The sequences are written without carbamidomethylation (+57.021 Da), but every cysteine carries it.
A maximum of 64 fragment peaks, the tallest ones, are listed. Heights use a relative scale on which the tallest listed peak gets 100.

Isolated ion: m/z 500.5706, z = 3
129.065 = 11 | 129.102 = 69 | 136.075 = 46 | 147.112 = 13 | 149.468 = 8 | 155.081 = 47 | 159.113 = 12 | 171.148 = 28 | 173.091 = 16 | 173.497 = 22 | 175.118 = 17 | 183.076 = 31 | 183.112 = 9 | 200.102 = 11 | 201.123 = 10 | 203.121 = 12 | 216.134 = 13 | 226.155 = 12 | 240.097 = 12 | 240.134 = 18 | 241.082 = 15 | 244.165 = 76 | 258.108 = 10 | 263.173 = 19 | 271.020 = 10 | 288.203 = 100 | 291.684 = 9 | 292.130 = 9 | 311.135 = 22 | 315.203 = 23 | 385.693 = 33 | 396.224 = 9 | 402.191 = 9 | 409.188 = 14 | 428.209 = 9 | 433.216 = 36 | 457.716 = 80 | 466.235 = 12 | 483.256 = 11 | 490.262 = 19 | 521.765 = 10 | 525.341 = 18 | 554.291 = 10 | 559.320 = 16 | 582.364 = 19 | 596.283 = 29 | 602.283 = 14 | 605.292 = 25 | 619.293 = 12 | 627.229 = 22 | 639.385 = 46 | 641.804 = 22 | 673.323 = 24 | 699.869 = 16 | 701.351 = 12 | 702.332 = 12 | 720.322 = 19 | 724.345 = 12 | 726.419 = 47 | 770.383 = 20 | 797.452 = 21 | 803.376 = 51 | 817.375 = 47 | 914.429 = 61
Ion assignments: 175.118 -> y1+ | 288.203 -> y2+ | 490.262 -> y4+ | 605.292 -> y5+ | 720.322 -> y6+ | 817.375 -> y7+ | 409.188 -> y7++ | 914.429 -> y8+ | 457.716 -> y8++ | 521.765 -> y9++ | 641.804 -> y11-NH3++ | 183.076 -> b2-H2O+ | 311.135 -> b3-H2O+ | 173.091 -> a2+ | 483.256 -> internal-QEKP | 627.229 -> internal-PPDDSD
Putative peptide: EAQEKPPDDSDLR (confidence 0.99)
Formula: C61H98N18O26; Precursor error: +0.0 ppm; Intensity explained: 34%; Measured neutral mass: 1498.690 Da; Residues the ladder does not order: E1-E4, S10-D11
Probably mixed in: VSKQEEASGGPLAPK, 3+, precursor 499.94. Ions: 147.112 -> y1+ | 244.165 -> y2+ | 315.203 -> b3+ | 525.341 -> y5+ | 582.364 -> y6+ | 639.385 -> y7+ | 701.351 -> b6+ | 726.419 -> y8+ | 797.452 -> y9+

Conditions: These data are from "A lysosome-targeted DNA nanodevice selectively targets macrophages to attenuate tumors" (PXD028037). Sample: Mus musculus. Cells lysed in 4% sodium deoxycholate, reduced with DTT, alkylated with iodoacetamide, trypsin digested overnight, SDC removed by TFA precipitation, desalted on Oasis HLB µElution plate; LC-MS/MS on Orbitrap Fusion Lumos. The digestion used trypsin. The peptide ions were fragmented by HCD; the mass spectrometer was Orbitrap Fusion Lumos.